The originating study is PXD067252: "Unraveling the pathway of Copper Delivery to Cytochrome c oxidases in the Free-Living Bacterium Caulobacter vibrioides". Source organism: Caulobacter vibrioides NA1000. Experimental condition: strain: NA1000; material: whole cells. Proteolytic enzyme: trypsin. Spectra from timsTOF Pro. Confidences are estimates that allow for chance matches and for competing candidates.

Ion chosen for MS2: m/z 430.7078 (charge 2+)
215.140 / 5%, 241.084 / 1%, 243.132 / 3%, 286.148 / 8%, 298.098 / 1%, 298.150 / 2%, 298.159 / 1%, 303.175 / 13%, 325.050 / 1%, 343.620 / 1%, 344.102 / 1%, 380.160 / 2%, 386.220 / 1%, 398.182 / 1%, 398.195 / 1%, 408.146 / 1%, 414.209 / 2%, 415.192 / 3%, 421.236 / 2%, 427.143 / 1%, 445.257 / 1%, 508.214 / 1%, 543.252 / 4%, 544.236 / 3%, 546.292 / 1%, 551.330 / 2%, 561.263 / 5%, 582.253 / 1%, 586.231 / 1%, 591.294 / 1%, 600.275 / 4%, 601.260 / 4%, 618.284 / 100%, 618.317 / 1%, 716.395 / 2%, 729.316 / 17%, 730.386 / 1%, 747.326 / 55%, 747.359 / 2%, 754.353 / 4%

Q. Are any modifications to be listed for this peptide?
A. No, nothing to report.

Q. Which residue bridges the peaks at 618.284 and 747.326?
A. Measured gap 129.042 versus residue mass 129.043: a match to glutamate (E).

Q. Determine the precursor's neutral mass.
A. 859.401 Da, found by subtracting 1.00728 from the m/z and multiplying the difference by 2.

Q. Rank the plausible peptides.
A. LEGEEQR - 99%

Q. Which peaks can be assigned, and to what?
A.
303.175	y(2)
561.263	y(4)
618.284	y(5)
747.326	y(6)
243.132	b(2)
286.148	y(2)-NH3
414.209	y(3)-H2O
415.192	y(3)-NH3
543.252	y(4)-H2O
544.236	y(4)-NH3
600.275	y(5)-H2O
601.260	y(5)-NH3
729.316	y(6)-H2O
215.140	a(2)

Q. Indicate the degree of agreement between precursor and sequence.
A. Expected m/z 430.7091; deviation -2.9 ppm.

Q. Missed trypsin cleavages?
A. No missed sites.